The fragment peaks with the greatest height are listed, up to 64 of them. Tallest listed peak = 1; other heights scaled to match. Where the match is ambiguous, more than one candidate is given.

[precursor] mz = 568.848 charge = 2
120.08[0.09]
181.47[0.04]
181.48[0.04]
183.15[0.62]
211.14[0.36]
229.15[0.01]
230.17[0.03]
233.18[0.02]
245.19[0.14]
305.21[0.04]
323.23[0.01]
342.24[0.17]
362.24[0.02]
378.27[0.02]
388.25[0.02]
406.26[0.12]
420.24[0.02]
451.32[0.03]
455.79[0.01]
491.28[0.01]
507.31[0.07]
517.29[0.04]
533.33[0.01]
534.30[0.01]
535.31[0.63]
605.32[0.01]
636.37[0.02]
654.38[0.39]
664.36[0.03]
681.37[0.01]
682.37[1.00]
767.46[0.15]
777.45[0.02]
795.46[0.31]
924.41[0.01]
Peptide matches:
1. [TMTpro]-TEFIPLL [weak]
2. [TMTpro]-TEFLPLL [weak]
Fragment ions under the best match: 120.08 is immonium F, 183.15 is int. IP-CO, 211.14 is int. IP, 245.19 is y(2), 305.21 is intact tag, 342.24 is y(3), 378.27 is a(1), 406.26 is b(1), 507.31 is a(2), 517.29 is b(2)-H2O, 535.31 is b(2), 654.38 is a(3), 664.36 is b(3)-H2O, 682.37 is b(3), 767.46 is a(4), 777.45 is b(4)-H2O, 795.46 is b(4)

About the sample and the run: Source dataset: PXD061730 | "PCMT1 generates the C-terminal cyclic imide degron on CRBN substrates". Species listed for the study: Homo sapiens and Mus musculus. Peptides were produced with trypsin as the protease. Instrument: Orbitrap Eclipse, HCD.